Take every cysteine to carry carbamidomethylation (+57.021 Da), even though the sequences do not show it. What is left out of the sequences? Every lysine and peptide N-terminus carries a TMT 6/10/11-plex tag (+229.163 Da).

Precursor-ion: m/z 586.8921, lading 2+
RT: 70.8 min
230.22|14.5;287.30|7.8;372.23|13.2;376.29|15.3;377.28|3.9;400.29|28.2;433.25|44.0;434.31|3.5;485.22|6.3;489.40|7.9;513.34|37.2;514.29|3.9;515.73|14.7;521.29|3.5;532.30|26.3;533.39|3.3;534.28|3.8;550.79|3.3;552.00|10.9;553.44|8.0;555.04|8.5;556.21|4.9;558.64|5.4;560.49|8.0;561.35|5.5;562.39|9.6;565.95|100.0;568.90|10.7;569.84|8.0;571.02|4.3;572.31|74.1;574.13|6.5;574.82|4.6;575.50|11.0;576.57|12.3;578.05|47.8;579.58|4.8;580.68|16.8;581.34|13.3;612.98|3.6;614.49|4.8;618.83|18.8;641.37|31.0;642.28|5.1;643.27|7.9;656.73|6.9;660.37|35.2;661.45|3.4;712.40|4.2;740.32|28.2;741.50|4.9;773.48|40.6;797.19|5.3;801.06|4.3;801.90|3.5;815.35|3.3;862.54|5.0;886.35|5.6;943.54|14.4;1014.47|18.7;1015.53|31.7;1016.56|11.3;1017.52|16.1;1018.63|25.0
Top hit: GLIQVGK [99%]
Modified residues: only the fixed ones; Error: +0.2 ppm; Intensity explained: 40%; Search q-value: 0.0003; Source protein: DNA-binding protein SATB1 (Satb1, Q60611); Position in protein: 130-136; Taxon: Mus musculus; Order not shown by the fragments: G1-L2
Fragment assignments: 578.05 = parent-H2O 2+ | 433.25 = y2 | 773.48 = y5 | 513.34 = b3 | 660.37 = y4 | 641.37 = b4 | 400.29 = b2 | 740.32 = b5 | 532.30 = y3 | 376.29 = y1 | 372.23 = a2 | 643.27 = y4-NH3 | 485.22 = a3 | 642.28 = b4 isotope | 741.50 = b5 isotope | 377.28 = y1 isotope | 434.31 = y2 isotope | 661.45 = y4 isotope | 533.39 = y3 isotope

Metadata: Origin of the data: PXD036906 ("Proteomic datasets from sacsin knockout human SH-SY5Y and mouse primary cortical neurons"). The sample derives from Mus musculus. The digest was prepared with trypsin. Fragmentation | CID. Fragment masses are of low resolution, good to about 0.5 m/z.